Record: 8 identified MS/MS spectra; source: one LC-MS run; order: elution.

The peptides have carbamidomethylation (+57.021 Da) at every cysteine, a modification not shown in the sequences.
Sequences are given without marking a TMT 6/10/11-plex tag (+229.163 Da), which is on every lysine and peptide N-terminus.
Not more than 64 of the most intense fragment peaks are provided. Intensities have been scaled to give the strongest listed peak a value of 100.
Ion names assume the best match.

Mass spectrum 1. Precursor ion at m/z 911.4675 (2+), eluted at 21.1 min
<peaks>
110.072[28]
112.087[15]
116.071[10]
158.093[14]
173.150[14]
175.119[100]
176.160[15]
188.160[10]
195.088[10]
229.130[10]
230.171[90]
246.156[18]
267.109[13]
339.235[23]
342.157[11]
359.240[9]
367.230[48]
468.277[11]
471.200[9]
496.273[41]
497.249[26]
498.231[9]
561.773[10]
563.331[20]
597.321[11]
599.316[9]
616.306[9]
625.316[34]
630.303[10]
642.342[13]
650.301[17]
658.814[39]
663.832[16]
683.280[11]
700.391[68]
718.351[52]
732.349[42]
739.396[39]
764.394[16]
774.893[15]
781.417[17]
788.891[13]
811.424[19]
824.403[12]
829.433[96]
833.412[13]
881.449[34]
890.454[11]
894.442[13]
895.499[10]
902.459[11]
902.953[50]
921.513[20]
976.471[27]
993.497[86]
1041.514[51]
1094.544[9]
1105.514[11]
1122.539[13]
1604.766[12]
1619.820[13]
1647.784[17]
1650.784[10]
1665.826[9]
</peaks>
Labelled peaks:
| m/z | ion |
|---|---|
| 175.119 | y1 +R |
| 246.156 | y2 +A |
| 359.240 | y3 +I |
| 563.331 | y5 +GF |
| 700.391 | y6 +H |
| 829.433 | y7 +E |
| 1041.514 | y9 +PD |
| 599.316 | y10++ +R |
| 663.832 | y11++ +E |
| 367.230 | b1 +H |
| 496.273 | b2 +E |
| 625.316 | b3 +E |
| 781.417 | b4 +R |
| 993.497 | b6 +PD |
| 497.249 | b6++ |
| 1122.539 | b7 +E |
| 561.773 | b7++ |
| 630.303 | b8++ +H |
| 658.814 | b9++ +G |
| 732.349 | b10++ +F |
| 788.891 | b11++ +I |
| 824.403 | b12++ +A |
| 158.093 | y1-NH3 |
| 229.130 | y2-NH3 |
| 811.424 | y7-H2O |
| 764.394 | b4-NH3 |
| 976.471 | b6-NH3 |
| 1105.514 | b7-NH3 |
| 650.301 | b9-NH3++ |
| 339.235 | a1 |
| 468.277 | a2 |
| 597.321 | a3 |
| 1094.544 | a7 |
| 902.459 | prec-H2O++ |
| 902.953 | prec-NH3++ |
| 195.088 | int HG |
| 267.109 | int EH |
| 342.157 | int HGF |
| 471.200 | int EHGF |
| 498.231 | int ERPD |
| 683.280 | int PDEHGF |
| 110.072 | immonium H |
| 112.087 | immonium R-NH3 |
| 230.171 | whole tag |
Top candidate: HEERPDEHGFIAR (99%)

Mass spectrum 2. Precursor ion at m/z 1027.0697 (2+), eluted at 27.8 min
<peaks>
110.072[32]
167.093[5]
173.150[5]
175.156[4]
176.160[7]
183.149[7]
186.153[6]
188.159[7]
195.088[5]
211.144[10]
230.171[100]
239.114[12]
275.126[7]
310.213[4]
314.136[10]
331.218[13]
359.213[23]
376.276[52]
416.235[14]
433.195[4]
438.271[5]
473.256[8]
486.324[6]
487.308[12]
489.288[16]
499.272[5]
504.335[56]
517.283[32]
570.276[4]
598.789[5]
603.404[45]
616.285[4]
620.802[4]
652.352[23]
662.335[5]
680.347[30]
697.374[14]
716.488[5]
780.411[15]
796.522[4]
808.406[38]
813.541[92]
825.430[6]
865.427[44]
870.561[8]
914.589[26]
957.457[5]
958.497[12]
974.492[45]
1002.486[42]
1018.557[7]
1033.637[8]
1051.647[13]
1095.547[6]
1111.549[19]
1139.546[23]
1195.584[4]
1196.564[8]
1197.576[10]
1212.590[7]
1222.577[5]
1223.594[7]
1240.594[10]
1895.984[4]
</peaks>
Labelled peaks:
| m/z | ion |
|---|---|
| 376.276 | y1 +K |
| 504.335 | y2 +Q |
| 603.404 | y3 +V |
| 716.488 | y4 +I |
| 813.541 | y5 +P |
| 914.589 | y6 +T |
| 1051.647 | y7 +H |
| 359.213 | b1 +E |
| 416.235 | b2 +G |
| 517.283 | b3 +T |
| 680.347 | b4 +Y |
| 808.406 | b5 +Q |
| 865.427 | b6 +G |
| 1002.486 | b7 +H |
| 1139.546 | b8 +H |
| 570.276 | b8++ |
| 1240.594 | b9 +T |
| 620.802 | b9++ |
| 486.324 | y2-H2O |
| 487.308 | y2-NH3 |
| 796.522 | y5-NH3 |
| 1033.637 | y7-H2O |
| 499.272 | b3-H2O |
| 662.335 | b4-H2O |
| 1222.577 | b9-H2O |
| 331.218 | a1 |
| 489.288 | a3 |
| 652.352 | a4 |
| 780.411 | a5 |
| 974.492 | a7 |
| 1111.549 | a8 |
| 1018.557 | prec-NH3++ |
| 167.093 | int GH-CO |
| 183.149 | int PI-CO |
| 195.088 | int GH |
| 211.144 | int PI |
| 239.114 | int HT |
| 275.126 | int HH |
| 310.213 | int PIV |
| 433.195 | int GHHT |
| 438.271 | int PIVQ |
| 110.072 | immonium H |
| 230.171 | whole tag |
Top candidate: EGTYQGHHTPIVQK (99%)

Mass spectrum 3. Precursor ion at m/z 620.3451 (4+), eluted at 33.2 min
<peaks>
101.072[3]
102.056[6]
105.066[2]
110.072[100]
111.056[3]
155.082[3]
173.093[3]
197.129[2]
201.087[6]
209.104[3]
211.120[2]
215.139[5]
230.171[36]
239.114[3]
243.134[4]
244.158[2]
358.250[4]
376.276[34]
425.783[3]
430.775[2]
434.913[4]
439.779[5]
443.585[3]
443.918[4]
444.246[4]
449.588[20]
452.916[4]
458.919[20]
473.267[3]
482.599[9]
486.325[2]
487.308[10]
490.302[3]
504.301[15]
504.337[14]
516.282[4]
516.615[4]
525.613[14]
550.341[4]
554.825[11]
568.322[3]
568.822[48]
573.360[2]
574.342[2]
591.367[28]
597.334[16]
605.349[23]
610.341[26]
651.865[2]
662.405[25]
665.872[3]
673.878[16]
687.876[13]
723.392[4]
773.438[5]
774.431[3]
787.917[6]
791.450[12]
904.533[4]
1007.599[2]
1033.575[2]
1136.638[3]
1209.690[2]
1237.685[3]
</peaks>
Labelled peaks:
| m/z | ion |
|---|---|
| 376.276 | y1 +K |
| 504.337 | y2 +Q |
| 591.367 | y3 +S |
| 662.405 | y4 +A |
| 791.450 | y5 +E |
| 904.533 | y6 +L |
| 1033.575 | y7 +E |
| 358.250 | b2++ +QK |
| 439.779 | b3++ +Y |
| 1007.599 | b4 +E |
| 504.301 | b4++ |
| 1136.638 | b5 +E |
| 568.822 | b5++ |
| 1237.685 | b6 +T |
| 687.876 | b7++ +H |
| 458.919 | b7+++ |
| 723.392 | b8++ +A |
| 482.599 | b8+++ |
| 787.917 | b9++ +E |
| 525.613 | b9+++ |
| 486.325 | y2-H2O |
| 487.308 | y2-NH3 |
| 244.158 | y2-NH3++ |
| 573.360 | y3-H2O |
| 574.342 | y3-NH3 |
| 773.438 | y5-H2O |
| 430.775 | b3-H2O++ |
| 610.341 | b6-H2O++ |
| 1209.690 | a6 |
| 173.093 | int AE-CO |
| 201.087 | int AE |
| 209.104 | int HA |
| 211.120 | int TH-CO |
| 215.139 | int EL-CO |
| 239.114 | int TH |
| 243.134 | int EL |
| 101.072 | immonium Q |
| 102.056 | immonium E |
| 110.072 | immonium H |
| 230.171 | whole tag |
Top candidate: QKYEETHAELEASQK (99%)

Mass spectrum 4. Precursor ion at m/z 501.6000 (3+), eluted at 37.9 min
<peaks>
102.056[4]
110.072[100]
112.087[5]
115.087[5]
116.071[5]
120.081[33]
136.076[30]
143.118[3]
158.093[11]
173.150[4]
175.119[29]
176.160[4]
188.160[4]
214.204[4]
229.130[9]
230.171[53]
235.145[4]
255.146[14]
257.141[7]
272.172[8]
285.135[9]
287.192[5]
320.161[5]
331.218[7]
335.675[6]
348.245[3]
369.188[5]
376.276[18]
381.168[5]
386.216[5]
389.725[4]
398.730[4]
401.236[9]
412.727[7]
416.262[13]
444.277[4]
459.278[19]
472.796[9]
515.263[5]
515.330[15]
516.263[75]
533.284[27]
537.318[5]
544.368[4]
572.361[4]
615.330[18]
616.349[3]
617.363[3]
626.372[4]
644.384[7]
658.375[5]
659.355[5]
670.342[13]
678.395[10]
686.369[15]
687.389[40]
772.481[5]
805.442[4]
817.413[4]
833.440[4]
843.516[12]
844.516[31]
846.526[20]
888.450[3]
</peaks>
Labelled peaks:
| m/z | ion |
|---|---|
| 175.119 | y1 +R |
| 272.172 | y2 +P |
| 386.216 | y3 +N |
| 533.284 | y4 +F |
| 670.342 | y5 +H |
| 335.675 | y5++ |
| 817.413 | y6 +F |
| 888.450 | y7 +A |
| 287.192 | b1 +G |
| 401.236 | b2 +N |
| 516.263 | b3 +D |
| 615.330 | b4 +V |
| 686.369 | b5 +A |
| 833.440 | b6 +F |
| 158.093 | y1-NH3 |
| 255.146 | y2-NH3 |
| 369.188 | y3-NH3 |
| 658.375 | a5 |
| 805.442 | a6 |
| 257.141 | int FH-CO |
| 285.135 | int FH |
| 110.072 | immonium H |
| 112.087 | immonium R-NH3 |
| 120.081 | immonium F |
| 230.171 | whole tag |
Top candidate: GNDVAFHFNPR (90%)

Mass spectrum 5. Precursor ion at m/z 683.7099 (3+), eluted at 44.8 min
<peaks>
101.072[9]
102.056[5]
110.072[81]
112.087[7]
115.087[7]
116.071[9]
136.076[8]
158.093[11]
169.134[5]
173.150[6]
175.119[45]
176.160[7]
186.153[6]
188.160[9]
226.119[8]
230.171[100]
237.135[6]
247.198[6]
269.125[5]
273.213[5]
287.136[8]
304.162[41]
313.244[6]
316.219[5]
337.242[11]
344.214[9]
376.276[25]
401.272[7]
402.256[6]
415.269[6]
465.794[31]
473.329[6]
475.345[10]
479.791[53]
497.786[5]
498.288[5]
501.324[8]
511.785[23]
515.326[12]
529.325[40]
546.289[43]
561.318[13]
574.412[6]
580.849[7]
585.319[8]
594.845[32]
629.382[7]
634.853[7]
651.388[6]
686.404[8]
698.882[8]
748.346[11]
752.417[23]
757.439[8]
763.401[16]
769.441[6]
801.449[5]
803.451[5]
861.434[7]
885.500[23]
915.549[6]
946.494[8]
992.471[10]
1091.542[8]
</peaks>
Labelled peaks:
| m/z | ion |
|---|---|
| 175.119 | y1 +R |
| 304.162 | y2 +E |
| 546.289 | y4 +LE |
| 748.346 | y6 +SD |
| 861.434 | y7 +I |
| 992.471 | y8 +M |
| 1091.542 | y9 +V |
| 344.214 | b1 +N |
| 415.269 | b3++ +KQ |
| 479.791 | b4++ +E |
| 529.325 | b5++ +V |
| 594.845 | b6++ +M |
| 651.388 | b7++ +I |
| 752.417 | b9++ +SD |
| 158.093 | y1-NH3 |
| 287.136 | y2-NH3 |
| 316.219 | a1 |
| 101.072 | immonium Q |
| 102.056 | immonium E |
| 112.087 | immonium R-NH3 |
| 230.171 | whole tag |
Top candidate: NKQEVMISDLEER (99%)

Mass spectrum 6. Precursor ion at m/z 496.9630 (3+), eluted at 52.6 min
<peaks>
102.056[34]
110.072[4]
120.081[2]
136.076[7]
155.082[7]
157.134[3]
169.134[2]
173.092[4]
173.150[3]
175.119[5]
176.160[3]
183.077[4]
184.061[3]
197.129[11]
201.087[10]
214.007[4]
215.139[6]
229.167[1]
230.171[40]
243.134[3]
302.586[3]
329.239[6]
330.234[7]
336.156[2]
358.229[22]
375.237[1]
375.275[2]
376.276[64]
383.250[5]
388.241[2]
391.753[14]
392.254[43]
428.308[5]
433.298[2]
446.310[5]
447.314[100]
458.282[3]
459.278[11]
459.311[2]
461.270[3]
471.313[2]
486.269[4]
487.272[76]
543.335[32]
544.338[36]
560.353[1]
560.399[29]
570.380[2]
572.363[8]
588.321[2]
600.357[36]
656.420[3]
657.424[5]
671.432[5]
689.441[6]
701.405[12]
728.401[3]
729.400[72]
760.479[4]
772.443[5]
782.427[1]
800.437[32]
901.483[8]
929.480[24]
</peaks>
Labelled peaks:
| m/z | ion |
|---|---|
| 376.276 | y1 +K |
| 447.314 | y2 +A |
| 560.399 | y3 +L |
| 689.441 | y4 +E |
| 760.479 | y5 +A |
| 358.229 | b1 +Q |
| 487.272 | b2 +E |
| 600.357 | b3 +L |
| 729.400 | b4 +E |
| 800.437 | b5 +A |
| 929.480 | b6 +E |
| 671.432 | y4-H2O |
| 782.427 | b5-H2O |
| 330.234 | a1 |
| 459.278 | a2 |
| 572.363 | a3 |
| 701.405 | a4 |
| 772.443 | a5 |
| 901.483 | a6 |
| 173.092 | int EA-CO |
| 183.077 | int EA-H2O |
| 201.087 | int EA |
| 215.139 | int EL-CO |
| 243.134 | int EL |
| 102.056 | immonium E |
| 230.171 | whole tag |
Top candidate: QELEAELAK (99%)

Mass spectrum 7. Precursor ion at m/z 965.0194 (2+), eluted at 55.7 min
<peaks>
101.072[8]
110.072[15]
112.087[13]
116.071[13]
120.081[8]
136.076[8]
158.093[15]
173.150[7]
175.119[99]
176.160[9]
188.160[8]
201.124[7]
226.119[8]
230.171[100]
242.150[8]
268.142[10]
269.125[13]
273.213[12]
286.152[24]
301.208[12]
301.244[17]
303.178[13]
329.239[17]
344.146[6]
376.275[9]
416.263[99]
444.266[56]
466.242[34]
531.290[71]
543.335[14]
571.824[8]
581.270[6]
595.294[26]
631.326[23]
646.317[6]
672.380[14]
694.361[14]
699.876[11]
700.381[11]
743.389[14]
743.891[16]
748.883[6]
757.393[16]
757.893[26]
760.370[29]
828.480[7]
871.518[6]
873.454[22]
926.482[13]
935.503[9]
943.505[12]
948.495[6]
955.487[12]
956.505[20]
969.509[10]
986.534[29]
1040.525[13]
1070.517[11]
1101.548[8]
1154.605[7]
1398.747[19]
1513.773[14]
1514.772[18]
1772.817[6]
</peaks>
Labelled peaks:
| m/z | ion |
|---|---|
| 175.119 | y1 +R |
| 303.178 | y2 +Q |
| 416.263 | y3 +L |
| 531.290 | y4 +D |
| 646.317 | y5 +D |
| 986.534 | y8 +NLI |
| 1101.548 | y9 +D |
| 743.389 | y12++ +VER |
| 329.239 | b1 +V |
| 444.266 | b2 +D |
| 543.335 | b3 +V |
| 672.380 | b4 +E |
| 828.480 | b5 +R |
| 943.505 | b6 +D |
| 1398.747 | b10 |
| 699.876 | b10++ |
| 1513.773 | b11 +D |
| 757.393 | b11++ |
| 158.093 | y1-NH3 |
| 286.152 | y2-NH3 |
| 969.509 | y8-NH3 |
| 926.482 | b6-NH3 |
| 1040.525 | b7-NH3 |
| 748.883 | b11-NH3++ |
| 301.244 | a1 |
| 956.505 | prec-NH3++ |
| 242.150 | int LQ |
| 344.146 | int DVE |
| 101.072 | immonium Q |
| 112.087 | immonium R-NH3 |
| 230.171 | whole tag |
| 700.381 | b10++ 13C |
| 743.891 | y12++ 13C |
| 757.893 | b11++ 13C |
| 1514.772 | b11 13C |
Top candidate: VDVERDNLIDDLQR (99%)

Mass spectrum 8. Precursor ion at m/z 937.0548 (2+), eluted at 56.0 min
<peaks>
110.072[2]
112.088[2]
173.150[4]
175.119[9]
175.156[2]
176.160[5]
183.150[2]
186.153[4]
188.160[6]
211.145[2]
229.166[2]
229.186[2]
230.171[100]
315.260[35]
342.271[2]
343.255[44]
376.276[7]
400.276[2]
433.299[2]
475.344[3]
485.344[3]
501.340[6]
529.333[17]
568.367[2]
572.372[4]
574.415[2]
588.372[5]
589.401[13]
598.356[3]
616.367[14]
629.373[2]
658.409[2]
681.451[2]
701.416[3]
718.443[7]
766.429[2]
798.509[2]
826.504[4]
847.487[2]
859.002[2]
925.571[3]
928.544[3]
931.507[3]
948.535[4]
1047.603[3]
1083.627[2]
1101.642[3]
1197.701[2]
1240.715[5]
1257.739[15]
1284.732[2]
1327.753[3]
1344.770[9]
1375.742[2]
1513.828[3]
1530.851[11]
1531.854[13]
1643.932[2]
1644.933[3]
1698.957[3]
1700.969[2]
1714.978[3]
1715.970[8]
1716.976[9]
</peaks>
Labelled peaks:
| m/z | ion |
|---|---|
| 175.119 | y1 +R |
| 589.401 | y3 +GK |
| 718.443 | y4 +E |
| 847.487 | y5 +E |
| 948.535 | y6 +T |
| 1047.603 | y7 +V |
| 1257.739 | y9 +PL |
| 629.373 | y9++ |
| 1344.770 | y10 +S |
| 1530.851 | y11 +W |
| 343.255 | b1 +I |
| 529.333 | b2 +W |
| 616.367 | b3 +S |
| 826.504 | b5 +PL |
| 925.571 | b6 +V |
| 572.372 | y3-NH3 |
| 701.416 | y4-NH3 |
| 931.507 | y6-NH3 |
| 1240.715 | y9-NH3 |
| 1327.753 | y10-NH3 |
| 1513.828 | y11-NH3 |
| 598.356 | b3-H2O |
| 315.260 | a1 |
| 501.340 | a2 |
| 588.372 | a3 |
| 798.509 | a5 |
| 928.544 | prec-NH3++ |
| 183.150 | int PL-CO |
| 211.145 | int PL |
| 112.088 | immonium R-NH3 |
| 230.171 | whole tag |
| 1531.854 | y11 13C |
Top candidate: IWSPLVTEEGKR (99%)

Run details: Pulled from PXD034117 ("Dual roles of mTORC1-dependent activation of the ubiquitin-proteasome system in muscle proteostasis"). Sample species: Mus musculus. Recorded for this sample: material: skeletal muscle. Proteolysis was carried out with trypsin. The mass spectrometer was Q Exactive HF.